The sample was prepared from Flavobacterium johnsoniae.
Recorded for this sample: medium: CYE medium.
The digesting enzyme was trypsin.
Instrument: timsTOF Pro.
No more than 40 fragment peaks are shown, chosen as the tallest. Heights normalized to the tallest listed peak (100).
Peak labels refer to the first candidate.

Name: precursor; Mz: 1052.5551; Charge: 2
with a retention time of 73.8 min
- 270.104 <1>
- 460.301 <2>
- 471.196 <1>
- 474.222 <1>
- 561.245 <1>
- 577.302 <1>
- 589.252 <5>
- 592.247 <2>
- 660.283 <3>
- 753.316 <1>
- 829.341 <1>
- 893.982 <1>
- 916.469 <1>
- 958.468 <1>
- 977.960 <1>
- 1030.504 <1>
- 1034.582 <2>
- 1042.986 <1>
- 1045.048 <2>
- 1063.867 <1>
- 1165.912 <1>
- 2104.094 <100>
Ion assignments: {"577.302": "y5", "474.222": "b5", "589.252": "b6 +D", "660.283": "b7 +A", "2104.094": "prec"}
Rank 1: AETATDAQGLLSQKLDAMLK
Est. probability: 60%
Observed mass: 2103.096 Da